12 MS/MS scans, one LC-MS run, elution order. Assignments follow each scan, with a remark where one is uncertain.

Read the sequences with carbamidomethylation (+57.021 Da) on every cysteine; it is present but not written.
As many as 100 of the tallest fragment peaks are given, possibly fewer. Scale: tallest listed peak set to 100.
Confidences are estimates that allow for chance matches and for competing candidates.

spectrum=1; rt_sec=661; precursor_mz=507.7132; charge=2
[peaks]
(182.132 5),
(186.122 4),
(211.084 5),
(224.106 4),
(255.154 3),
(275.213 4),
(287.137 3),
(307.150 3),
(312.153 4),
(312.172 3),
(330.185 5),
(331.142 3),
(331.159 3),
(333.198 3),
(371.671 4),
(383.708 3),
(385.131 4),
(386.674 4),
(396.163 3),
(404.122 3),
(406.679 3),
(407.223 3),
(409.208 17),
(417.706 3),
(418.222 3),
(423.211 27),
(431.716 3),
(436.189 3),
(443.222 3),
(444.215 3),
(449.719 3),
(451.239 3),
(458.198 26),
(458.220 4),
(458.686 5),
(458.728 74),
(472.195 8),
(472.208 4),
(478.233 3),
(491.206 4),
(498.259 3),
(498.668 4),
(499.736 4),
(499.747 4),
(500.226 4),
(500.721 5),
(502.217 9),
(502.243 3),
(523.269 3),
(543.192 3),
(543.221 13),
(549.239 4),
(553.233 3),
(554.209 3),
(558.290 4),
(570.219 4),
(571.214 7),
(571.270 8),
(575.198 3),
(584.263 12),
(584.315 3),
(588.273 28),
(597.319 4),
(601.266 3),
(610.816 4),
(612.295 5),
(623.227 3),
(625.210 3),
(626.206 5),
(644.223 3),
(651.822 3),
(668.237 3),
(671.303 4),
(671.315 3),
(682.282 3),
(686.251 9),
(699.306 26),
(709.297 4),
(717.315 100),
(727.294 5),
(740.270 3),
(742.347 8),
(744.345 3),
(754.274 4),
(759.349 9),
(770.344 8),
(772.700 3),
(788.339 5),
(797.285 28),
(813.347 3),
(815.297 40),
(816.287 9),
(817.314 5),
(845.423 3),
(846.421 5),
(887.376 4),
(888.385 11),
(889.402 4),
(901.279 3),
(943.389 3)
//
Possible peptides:
1. AKEEGS(ph)WK	99%
Calculated mass: 1013.4219 Da; Error: -9.9 ppm; Cleavages seen: 5 of 7; Source protein: Sodium/potassium-transporting ATPase subunit beta-1 (ATP1B1, P05026)
Peak identities: 333.198 y2; 686.251 y5; 815.297 y6; 943.389 y7; 472.195 y7(2+); 458.220 b4; 588.273 y5-H3PO4; 668.237 y5-H2O; 717.315 y6-H3PO4; 797.285 y6-H2O; 845.423 y7-H3PO4; 423.211 y7-H3PO4(2+); 182.132 b2-H2O; 312.153 b3-NH3; 584.263 b6-H3PO4; 770.344 b7-H3PO4; 458.728 prec-H3PO4(2+)

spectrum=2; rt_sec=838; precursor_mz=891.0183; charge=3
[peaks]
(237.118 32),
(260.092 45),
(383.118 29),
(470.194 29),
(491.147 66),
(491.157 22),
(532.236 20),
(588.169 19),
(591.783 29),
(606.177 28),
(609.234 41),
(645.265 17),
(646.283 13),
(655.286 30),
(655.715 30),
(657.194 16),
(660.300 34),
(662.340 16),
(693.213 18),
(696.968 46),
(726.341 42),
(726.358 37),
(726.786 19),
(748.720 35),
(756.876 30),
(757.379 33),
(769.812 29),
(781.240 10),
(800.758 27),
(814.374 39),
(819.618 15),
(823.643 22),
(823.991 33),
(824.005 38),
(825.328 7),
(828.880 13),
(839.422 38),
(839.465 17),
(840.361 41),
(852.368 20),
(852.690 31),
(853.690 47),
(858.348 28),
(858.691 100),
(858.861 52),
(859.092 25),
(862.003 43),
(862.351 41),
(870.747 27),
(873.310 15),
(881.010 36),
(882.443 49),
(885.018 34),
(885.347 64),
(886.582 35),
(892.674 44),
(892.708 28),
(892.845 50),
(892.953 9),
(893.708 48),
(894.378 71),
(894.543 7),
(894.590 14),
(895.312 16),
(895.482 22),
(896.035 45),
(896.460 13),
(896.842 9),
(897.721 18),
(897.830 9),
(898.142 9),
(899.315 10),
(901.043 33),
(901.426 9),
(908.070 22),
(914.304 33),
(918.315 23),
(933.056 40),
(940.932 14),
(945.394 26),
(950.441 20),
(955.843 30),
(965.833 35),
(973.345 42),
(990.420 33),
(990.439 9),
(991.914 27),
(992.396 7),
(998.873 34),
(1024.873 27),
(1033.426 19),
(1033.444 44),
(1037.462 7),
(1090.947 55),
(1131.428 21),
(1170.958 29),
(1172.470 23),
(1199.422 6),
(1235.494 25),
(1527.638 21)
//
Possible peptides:
1. SDGACDSPS(ph)SDKENSSQIAQDHQK	35%
2. SDGACDSPSS(ph)DKENSSQIAQDHQK	20%
3. SDGACDSPSSDKENS(ph)SQIAQDHQK	20%
4. SDGACDSPSSDKENSS(ph)QIAQDHQK	15%
The peaks do not settle the modification site.
Source protein: Tyrosine-protein kinase BAZ1B (BAZ1B, Q9UIG0)
Peak identities, assuming the first: 726.358 y6; 839.422 y7; 756.876 y13(2+); 814.374 y14(2+); 1033.444 y18(2+); 1090.947 y19(2+); 1170.958 y20(2+); 862.003 y23(3+); 260.092 b3; 491.157 b5; 606.177 b6; 693.213 b7; 973.345 b18(2+); 940.932 y17-H3PO4(2+); 588.169 b6-H2O; 800.758 b15-NH3(2+); 858.348 prec-H3PO4(3+); 885.018 prec-H2O(3+); 885.347 prec-NH3(3+); 757.379 y13(2+) iso1

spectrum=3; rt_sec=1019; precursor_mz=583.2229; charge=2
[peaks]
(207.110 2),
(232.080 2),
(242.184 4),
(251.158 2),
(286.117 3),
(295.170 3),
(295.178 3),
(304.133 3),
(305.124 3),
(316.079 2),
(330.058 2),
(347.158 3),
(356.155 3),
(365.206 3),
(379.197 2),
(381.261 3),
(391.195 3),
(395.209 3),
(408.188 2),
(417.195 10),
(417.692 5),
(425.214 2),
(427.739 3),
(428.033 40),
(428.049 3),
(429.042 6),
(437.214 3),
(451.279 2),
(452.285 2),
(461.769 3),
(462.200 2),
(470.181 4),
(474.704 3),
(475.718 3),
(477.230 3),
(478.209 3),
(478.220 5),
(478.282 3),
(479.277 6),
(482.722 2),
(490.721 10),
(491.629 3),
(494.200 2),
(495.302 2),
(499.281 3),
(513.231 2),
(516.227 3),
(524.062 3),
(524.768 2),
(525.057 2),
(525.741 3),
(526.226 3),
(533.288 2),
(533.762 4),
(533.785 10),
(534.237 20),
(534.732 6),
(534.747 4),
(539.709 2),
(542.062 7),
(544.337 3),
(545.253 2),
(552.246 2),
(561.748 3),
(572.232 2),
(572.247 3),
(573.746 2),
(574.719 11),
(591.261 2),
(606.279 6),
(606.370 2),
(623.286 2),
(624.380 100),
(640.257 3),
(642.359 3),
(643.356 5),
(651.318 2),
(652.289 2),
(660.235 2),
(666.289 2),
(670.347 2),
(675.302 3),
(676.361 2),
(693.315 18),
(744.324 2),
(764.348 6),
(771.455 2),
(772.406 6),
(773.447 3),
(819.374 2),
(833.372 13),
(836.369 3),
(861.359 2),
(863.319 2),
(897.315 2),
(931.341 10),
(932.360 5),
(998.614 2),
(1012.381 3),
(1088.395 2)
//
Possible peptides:
1. SFS(ph)ASQSTDR	99%
Calculated mass: 1164.4448 Da; Error: -11.7 ppm; Cleavages seen: 7 of 9; Source protein: Zinc finger and BTB domain-containing protein 21 (ZBTB21, Q9ULJ3)
Peak identities: 391.195 y3; 478.220 y4; 606.279 y5; 693.315 y6; 347.158 y6(2+); 764.348 y7; 931.341 y8; 539.709 y9(2+); 675.302 y6-H2O; 833.372 y8-H3PO4; 490.721 y9-H3PO4(2+); 462.200 b5-H3PO4; 207.110 a2; 534.237 prec-H3PO4(2+); 574.719 prec-NH3(2+)

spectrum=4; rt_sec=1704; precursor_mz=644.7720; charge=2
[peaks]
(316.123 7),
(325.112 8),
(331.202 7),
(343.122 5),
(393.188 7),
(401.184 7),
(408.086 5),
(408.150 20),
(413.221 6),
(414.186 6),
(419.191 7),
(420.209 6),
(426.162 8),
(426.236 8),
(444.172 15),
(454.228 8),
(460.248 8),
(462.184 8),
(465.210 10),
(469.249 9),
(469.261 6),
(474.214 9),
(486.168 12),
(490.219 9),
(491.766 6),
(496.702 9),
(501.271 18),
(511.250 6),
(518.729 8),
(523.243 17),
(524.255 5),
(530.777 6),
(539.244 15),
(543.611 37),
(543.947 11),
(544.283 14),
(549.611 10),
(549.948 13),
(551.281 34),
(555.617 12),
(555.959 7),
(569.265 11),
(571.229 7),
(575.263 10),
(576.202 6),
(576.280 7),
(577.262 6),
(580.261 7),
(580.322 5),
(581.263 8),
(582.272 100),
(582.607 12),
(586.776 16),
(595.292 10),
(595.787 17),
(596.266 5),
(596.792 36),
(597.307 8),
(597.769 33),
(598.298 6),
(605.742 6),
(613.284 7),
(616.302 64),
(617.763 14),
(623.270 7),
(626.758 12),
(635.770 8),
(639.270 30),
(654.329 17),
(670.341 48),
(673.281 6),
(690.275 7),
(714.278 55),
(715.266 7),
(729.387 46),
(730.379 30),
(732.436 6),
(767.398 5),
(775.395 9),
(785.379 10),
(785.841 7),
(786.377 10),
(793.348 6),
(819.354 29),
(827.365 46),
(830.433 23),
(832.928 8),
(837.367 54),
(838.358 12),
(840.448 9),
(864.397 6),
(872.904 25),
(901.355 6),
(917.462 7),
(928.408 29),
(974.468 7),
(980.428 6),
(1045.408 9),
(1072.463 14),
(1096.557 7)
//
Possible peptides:
1. ESGSTLDLS(ph)GSR	65%
2. ESGSTLDLSGS(ph)R	30%
The peaks do not settle the modification site.
Source protein: MYND-type zinc finger-containing chromatin reader ZMYND8 (ZMYND8, Q9ULU4)
Peak identities, assuming the first: 486.168 y4; 714.278 y6; 827.365 y7; 414.186 y7(2+); 928.408 y8; 1072.463 y10; 580.261 y11(2+); 462.184 b5; 575.263 b6; 501.271 y5-H3PO4; 616.302 y6-H3PO4; 729.387 y7-H3PO4; 830.433 y8-H3PO4; 917.462 y9-H3PO4; 343.122 b4-H2O; 444.172 b5-H2O; 595.787 prec-H3PO4(2+); 635.770 prec-H2O(2+)

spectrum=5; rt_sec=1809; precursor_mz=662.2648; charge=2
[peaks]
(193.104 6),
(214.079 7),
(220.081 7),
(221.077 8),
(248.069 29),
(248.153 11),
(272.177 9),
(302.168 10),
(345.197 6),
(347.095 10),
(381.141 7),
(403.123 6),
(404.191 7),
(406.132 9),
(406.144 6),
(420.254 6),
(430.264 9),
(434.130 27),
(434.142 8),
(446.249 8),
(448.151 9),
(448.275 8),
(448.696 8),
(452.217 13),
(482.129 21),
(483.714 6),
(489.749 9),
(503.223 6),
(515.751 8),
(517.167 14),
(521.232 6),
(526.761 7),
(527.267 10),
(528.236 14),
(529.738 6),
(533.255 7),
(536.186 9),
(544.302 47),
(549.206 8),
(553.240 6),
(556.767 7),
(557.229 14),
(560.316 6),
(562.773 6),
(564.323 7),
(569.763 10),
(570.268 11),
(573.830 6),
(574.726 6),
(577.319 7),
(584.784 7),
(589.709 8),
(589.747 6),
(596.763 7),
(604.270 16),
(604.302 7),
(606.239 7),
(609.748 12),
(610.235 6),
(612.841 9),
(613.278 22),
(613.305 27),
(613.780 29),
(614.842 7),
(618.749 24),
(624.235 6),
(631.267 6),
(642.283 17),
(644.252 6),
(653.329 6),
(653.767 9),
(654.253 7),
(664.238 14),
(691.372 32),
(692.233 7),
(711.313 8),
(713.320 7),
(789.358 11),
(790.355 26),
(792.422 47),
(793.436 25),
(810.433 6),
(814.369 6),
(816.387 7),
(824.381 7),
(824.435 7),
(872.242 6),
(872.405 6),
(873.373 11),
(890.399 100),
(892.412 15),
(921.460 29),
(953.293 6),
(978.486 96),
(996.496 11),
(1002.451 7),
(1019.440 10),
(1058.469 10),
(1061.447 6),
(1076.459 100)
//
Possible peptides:
1. SCGETFNSIT(ph)K	55%
2. SCGETFNS(ph)ITK	45%
The peaks do not settle the modification site.
Source protein: FYVE, RhoGEF and PH domain-containing protein 3 (FGD3, Q5JSP0)
Peak identities, assuming the first: 528.236 y4; 642.283 y5; 789.358 y6; 890.399 y7; 1019.440 y8; 1076.459 y9; 618.749 y10(2+); 248.069 b2; 434.130 b4; 430.264 y4-H3PO4; 544.302 y5-H3PO4; 691.372 y6-H3PO4; 792.422 y7-H3PO4; 873.373 y7-NH3; 921.460 y8-H3PO4; 978.486 y9-H3PO4; 489.749 y9-H3PO4(2+); 569.763 y10-H3PO4(2+); 609.748 y10-H2O(2+); 610.235 y10-NH3(2+); 517.167 b5-H2O; 664.238 b6-H2O; 613.278 prec-H3PO4(2+); 448.151 int. CGET; 570.268 y10-H3PO4(2+) iso1; 613.780 prec-H3PO4(2+) iso1

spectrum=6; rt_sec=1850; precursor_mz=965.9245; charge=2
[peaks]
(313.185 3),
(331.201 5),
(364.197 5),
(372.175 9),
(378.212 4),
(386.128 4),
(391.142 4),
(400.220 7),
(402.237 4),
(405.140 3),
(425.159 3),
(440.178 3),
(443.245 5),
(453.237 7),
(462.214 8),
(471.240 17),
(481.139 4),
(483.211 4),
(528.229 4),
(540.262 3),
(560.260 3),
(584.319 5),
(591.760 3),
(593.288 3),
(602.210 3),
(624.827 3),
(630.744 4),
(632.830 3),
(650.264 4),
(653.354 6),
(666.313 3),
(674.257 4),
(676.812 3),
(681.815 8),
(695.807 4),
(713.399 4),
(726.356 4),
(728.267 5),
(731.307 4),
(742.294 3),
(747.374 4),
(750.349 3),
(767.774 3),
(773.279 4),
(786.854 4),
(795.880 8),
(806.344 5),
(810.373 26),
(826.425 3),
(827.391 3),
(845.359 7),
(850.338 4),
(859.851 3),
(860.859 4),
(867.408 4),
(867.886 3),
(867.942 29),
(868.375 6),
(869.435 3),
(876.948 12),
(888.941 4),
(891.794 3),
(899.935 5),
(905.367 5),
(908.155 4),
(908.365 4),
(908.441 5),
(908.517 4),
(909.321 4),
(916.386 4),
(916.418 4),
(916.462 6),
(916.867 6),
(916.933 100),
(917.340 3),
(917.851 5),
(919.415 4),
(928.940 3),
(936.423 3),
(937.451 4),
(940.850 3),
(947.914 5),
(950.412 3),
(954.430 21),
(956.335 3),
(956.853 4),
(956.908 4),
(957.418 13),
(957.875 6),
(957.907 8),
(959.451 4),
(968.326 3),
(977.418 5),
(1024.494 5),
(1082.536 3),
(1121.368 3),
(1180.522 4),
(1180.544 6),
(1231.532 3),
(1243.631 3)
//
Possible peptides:
1. IEEVLS(ph)PEGSPSKS(ph)PSK	90%
2. IEEVLS(ph)PEGSPSKSPS(ph)K	10%
The peaks do not settle the modification site.
Calculated mass: 1929.8374 Da; Error: -1.5 ppm; Cleavages seen: 7 of 16; Source protein: Gamma-adducin (ADD3, Q9UEY8)
Peak identities, assuming the first: 331.201 y3; 810.373 y7; 954.430 y9; 1180.522 y11; 674.257 y12(2+); 372.175 b3; 471.240 b4; 584.319 b5; 977.418 b8; 313.185 y3-H2O; 400.220 y4-H3PO4; 936.423 y9-H2O; 1082.536 y11-H3PO4; 681.815 y13-H3PO4(2+); 795.880 y15-H3PO4(2+); 453.237 b4-H2O; 653.354 b6-H3PO4; 916.933 prec-H3PO4(2+); 956.908 prec-H2O(2+); 957.418 prec-NH3(2+)

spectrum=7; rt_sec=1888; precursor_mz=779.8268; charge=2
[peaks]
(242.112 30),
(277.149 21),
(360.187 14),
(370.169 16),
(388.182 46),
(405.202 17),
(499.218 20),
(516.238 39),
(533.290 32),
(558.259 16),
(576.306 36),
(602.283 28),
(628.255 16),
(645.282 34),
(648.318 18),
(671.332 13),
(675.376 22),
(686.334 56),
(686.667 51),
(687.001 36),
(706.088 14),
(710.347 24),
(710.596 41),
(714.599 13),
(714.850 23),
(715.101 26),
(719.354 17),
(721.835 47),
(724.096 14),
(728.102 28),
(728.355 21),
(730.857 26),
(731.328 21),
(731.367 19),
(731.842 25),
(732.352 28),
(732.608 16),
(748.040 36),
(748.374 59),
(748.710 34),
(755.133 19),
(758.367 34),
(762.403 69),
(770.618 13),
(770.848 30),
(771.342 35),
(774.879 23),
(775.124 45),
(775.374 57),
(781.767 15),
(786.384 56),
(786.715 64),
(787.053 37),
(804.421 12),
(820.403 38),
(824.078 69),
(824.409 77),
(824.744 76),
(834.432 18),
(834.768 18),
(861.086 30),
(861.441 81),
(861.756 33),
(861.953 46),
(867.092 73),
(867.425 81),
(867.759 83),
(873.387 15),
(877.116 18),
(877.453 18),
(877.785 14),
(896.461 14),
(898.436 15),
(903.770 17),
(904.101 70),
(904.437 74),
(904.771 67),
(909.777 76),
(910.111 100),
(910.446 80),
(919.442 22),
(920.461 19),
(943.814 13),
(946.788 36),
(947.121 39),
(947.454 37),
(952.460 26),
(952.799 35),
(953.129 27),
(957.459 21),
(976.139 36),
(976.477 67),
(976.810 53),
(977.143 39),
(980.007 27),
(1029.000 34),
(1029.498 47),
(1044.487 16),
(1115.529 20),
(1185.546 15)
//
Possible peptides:
1. AWSS(ph)QDEVSTNVR	45%
2. AWS(ph)SQDEVSTNVR	45%
The peaks do not settle the modification site.
Source protein: Pleckstrin homology domain-containing family G member 3 (PLEKHG3, A1L390)
Peak identities, assuming the first: 576.306 y5; 675.376 y6; 804.421 y7; 919.442 y8; 1029.498 y9-H2O; 602.283 y11-H3PO4(2+)

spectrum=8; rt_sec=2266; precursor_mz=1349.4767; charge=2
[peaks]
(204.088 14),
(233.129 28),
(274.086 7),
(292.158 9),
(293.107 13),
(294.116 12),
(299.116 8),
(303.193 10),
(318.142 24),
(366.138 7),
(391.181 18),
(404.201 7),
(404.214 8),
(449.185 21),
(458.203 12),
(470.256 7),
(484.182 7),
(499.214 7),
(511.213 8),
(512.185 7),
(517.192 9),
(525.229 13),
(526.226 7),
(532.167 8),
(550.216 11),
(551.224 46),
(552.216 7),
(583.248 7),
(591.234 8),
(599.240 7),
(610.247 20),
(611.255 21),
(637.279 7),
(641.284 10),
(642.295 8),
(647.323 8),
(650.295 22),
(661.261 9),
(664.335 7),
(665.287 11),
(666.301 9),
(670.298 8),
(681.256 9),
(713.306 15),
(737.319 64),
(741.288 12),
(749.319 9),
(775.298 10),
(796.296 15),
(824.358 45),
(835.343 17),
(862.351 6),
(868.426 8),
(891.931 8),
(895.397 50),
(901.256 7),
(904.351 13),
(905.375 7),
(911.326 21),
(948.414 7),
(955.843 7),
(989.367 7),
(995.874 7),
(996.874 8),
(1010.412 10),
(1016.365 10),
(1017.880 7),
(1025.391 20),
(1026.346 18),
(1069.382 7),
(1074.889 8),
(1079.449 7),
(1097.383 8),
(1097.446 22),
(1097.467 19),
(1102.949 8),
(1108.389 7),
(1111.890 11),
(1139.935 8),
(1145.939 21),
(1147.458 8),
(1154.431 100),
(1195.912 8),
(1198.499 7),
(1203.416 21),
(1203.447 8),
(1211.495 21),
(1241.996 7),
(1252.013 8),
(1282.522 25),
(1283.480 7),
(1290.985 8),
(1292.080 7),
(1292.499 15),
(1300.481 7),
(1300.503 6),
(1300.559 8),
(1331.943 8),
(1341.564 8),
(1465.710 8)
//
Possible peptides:
1. YEPYGMYS(ph)DDDANSDASSVCSER	99%
Calculated mass: 2696.9520 Da; Error: -4.9 ppm; Cleavages seen: 13 of 22; Source protein: CLIP-associating protein 1 (CLASP1, Q7Z460)
Peak identities: 551.224 y4; 650.295 y5; 737.319 y6; 824.358 y7; 895.397 y8; 1010.412 y9; 1097.446 y10; 1211.495 y11; 1282.522 y12; 1203.416 y21(2+); 610.247 b5; 741.288 b6; 904.351 b7; 1079.449 y10-H2O; 995.874 y18-H3PO4(2+); 1154.431 y21-H3PO4(2+); 1300.503 prec-H3PO4(2+); 318.142 int. PYG; 449.185 int. PYGM

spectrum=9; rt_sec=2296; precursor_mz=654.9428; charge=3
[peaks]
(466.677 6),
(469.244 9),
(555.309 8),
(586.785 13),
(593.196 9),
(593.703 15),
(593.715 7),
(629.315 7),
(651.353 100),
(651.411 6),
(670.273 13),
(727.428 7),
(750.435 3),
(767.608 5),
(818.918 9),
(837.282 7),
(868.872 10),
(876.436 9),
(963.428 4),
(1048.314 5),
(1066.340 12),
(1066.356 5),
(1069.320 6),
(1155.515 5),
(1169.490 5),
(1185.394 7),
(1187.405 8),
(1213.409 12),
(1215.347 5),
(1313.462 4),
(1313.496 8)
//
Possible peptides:
1. SSVHS(ph)EEDDFVPELHR	20%
2. SS(ph)VHSEEDDFVPELHR	20%
3. S(ph)SVHSEEDDFVPELHR	20%
The peaks do not settle the modification site.
Peak identities, assuming the first: 651.353 y5; 750.435 y6; 1066.340 b9; 1213.409 b10; 1048.314 b9-H2O

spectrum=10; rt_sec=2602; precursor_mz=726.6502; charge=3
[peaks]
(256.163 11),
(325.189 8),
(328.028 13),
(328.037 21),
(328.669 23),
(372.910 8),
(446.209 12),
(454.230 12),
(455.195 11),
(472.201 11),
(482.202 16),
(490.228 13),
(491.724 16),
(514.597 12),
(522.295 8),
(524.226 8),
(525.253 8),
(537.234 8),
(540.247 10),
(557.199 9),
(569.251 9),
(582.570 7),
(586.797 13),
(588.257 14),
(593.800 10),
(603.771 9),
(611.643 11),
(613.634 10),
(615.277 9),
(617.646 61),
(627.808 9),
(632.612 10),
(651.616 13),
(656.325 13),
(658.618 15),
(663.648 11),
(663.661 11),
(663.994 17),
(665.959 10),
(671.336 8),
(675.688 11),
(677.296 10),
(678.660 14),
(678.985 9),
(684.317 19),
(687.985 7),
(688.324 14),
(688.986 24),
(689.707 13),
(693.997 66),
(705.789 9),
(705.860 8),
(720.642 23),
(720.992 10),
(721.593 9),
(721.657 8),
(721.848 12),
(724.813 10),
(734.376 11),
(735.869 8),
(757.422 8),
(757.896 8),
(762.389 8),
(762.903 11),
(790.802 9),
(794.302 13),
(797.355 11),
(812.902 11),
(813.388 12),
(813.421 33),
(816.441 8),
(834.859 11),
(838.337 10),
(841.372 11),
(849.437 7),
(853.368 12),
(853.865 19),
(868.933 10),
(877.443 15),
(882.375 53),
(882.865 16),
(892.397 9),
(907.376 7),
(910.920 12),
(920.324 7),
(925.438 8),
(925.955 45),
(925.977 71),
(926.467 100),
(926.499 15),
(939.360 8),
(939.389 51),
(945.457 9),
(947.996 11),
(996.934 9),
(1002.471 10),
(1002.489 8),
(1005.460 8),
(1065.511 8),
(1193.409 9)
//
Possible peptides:
1. S(ph)CPETLTHAVGMSESPIGPK	99%
Calculated mass: 2176.9534 Da; Error: -11.3 ppm; Cleavages seen: 11 of 19; Source protein: Tensin-3 (TNS3, Q68CZ2)
Peak identities: 256.163 y5(2+); 945.457 y9; 1002.489 y10; 586.797 y12(2+); 705.860 y14(2+); 762.389 y15(2+); 877.443 y17(2+); 925.977 y18(2+); 617.646 y18(3+); 328.037 b2; 790.802 b14(2+); 882.865 b16(2+); 939.389 b17(2+); 868.933 y17-NH3(2+); 557.199 b5-H3PO4; 490.228 b9-H3PO4(2+); 677.296 b13-H3PO4(2+); 693.997 prec-H3PO4(3+); 720.642 prec-H2O(3+); 720.992 prec-NH3(3+)

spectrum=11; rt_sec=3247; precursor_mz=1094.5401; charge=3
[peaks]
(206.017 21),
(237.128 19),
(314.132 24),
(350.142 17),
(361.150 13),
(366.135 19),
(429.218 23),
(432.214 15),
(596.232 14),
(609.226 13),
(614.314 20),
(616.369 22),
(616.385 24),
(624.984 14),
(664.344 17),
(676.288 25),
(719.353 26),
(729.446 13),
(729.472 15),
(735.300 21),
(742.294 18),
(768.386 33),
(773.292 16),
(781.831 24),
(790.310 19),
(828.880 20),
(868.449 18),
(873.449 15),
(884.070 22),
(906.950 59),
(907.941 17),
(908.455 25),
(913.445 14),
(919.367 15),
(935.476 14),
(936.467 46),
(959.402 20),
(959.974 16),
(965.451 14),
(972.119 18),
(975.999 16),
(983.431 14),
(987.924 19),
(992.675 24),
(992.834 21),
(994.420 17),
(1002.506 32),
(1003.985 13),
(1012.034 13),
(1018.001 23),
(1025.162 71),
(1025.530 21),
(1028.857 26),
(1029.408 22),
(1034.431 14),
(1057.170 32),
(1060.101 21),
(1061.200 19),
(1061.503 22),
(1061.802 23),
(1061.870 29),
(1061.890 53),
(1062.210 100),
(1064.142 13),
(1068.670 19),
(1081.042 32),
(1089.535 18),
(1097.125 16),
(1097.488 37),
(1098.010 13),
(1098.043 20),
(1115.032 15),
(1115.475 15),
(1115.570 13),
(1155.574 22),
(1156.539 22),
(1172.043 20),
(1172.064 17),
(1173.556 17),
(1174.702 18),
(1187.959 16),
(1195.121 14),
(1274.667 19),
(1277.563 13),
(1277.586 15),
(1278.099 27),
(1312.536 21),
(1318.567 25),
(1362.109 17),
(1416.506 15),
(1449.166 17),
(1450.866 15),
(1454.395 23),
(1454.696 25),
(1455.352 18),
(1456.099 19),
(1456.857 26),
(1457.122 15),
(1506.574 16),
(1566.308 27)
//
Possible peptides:
1. LPS(ph)VEEAEVPKPLPPASKDEDEDIQSILR	60%
Peak identities: 616.385 y5; 729.472 y6; 906.950 y16(2+); 1012.034 y18(2+); 735.300 b6; 1034.431 b9; 1115.570 y20-H2O(2+); 936.467 b9-H3PO4; 350.142 a3; 1061.890 prec-H3PO4(3+)

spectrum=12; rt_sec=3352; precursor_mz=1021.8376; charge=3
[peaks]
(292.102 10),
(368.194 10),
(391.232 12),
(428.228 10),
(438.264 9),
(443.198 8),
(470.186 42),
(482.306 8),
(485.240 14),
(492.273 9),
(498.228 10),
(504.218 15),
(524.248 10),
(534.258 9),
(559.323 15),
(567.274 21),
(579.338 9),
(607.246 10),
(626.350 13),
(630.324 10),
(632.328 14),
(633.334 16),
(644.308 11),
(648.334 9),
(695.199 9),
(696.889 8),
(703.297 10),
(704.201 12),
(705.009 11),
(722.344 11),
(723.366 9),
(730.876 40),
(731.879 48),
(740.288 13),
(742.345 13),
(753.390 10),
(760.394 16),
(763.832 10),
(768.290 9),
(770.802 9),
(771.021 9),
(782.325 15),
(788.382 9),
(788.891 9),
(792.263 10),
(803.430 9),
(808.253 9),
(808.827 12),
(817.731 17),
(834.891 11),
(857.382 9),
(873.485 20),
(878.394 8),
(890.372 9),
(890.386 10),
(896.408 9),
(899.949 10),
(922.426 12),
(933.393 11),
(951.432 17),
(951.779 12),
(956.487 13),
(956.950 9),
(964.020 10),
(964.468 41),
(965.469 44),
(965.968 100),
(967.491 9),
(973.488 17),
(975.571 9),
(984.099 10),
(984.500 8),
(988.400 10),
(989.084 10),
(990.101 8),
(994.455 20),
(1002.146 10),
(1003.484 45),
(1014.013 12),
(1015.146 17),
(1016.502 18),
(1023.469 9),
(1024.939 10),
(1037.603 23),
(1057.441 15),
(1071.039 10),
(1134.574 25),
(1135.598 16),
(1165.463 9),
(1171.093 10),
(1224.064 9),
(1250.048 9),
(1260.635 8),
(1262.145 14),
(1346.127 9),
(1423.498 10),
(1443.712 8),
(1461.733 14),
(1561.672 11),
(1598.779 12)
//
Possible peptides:
1. LVSSAVS(ph)PSIIPQEDPSQQFLQQSLER	65%
2. LVSS(ph)AVSPSIIPQEDPSQQFLQQSLER	15%
3. LVS(ph)SAVSPSIIPQEDPSQQFLQQSLER	5%
The peaks do not settle the modification site.
Source protein: Integrator complex subunit 4 (INTS4, Q96HW7)
Peak identities, assuming the first: 632.328 y5; 760.394 y6; 873.485 y7; 730.876 y12(2+); 788.382 y13(2+); 965.469 y16(2+); 1134.574 b11; 630.324 y10-NH3(2+); 1443.712 y12-NH3; 956.950 y16-NH3(2+); 626.350 b7-H3PO4; 890.386 b9-H2O; 1003.484 b10-H2O; 965.968 y16(2+) iso1

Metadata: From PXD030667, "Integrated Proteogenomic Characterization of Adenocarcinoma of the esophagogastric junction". The biological source of the sample is Homo sapiens. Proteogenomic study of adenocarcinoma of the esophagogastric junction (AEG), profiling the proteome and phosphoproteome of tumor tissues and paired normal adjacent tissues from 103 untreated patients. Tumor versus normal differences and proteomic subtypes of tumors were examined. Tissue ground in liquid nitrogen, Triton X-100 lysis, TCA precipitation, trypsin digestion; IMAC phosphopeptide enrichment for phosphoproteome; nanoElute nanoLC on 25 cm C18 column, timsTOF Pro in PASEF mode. Peptides were generated by digestion with trypsin.